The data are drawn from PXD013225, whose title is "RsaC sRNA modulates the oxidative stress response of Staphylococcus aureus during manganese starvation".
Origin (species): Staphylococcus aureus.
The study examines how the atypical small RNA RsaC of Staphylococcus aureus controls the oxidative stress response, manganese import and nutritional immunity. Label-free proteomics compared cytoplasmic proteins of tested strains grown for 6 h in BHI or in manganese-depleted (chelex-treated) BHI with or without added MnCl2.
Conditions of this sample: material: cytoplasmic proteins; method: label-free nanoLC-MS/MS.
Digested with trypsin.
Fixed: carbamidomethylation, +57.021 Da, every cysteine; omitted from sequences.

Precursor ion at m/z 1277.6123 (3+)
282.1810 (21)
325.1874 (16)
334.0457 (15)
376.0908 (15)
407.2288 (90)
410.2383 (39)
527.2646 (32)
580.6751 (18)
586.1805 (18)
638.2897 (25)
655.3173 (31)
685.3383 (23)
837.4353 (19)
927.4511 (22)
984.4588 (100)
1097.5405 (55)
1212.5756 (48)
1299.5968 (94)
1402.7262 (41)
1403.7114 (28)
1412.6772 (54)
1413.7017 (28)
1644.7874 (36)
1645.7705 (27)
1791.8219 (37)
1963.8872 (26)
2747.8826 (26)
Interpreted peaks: {"407.2288": "y3 +YPK", "685.3383": "y5 +MF", "927.4511": "y7 +QN", "984.4588": "y8 +G", "1097.5405": "y9 +L", "1212.5756": "y10 +D", "1299.5968": "y11 +S", "1412.6772": "y12 +L", "1644.7874": "y14 +TM", "1791.8219": "y15 +F", "527.2646": "b5", "655.3173": "b6 +Q", "638.2897": "b6-NH3", "837.4353": "b8-H2O", "282.1810": "internal PLA", "325.1874": "internal NPL", "410.2383": "internal PLAQ"}
Assignment: MNPLAQSLNEQLQQSNATAFTMLSDLGQNMFYPK, probability 0.90
Mods: none
Theoretical neutral mass: 3829.8114 Da
Mass error: +1.0 ppm
Matched intensity: 76%
Bond coverage: 12 of 33
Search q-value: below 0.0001
Order not fixed by the main ion series: M1-A5, S7-A19, T21-M22, Q28-N29, M30-F31, Y32-K34